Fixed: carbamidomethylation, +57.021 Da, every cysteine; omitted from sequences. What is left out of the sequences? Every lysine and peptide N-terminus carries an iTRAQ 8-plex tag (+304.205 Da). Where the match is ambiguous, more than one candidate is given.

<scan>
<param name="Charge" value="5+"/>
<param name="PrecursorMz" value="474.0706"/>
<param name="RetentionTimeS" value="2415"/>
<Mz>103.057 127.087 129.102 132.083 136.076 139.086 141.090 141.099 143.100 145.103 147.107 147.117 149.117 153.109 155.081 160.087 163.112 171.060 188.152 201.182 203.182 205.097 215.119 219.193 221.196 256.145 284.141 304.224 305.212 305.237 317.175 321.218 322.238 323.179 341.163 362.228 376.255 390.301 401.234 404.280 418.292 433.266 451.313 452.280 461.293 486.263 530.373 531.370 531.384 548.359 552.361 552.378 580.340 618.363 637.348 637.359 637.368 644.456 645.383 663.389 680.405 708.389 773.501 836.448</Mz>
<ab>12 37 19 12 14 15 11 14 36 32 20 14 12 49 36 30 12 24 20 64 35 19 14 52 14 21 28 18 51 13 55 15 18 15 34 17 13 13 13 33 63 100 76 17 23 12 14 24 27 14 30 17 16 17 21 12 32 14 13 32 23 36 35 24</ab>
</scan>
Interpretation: QFGAQANVIGPWIQTK, probability 90%
Mods: only the fixed ones
Cleavages seen: 7 of 15
Measured neutral mass: 2365.317 Da
Order taken from the database: A6-Q14
Identified fragments:
305.212: intact tag
433.266: b1
451.313: y1
552.361: y2
580.340: b2
637.359: b3
663.389: y3-NH3
708.389: b4
836.448: b5

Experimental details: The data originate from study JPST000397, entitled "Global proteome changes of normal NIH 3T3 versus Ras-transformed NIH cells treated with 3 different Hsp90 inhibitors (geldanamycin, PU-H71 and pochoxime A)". Biological source: Mus musculus. Sample conditions: material: cultured fibroblast cells; time: 24 h treatment; medium: DMEM with 10% fetal bovine serum; mixed in run: normal NIH-3T3 and Ras-transformed NIH-3T3 cells treated with vehicle (DMSO), geldanamycin, PU-H71 or pochoxime A. Proteolytic enzyme: trypsin. Mass spectrometer used: TripleTOF 5600.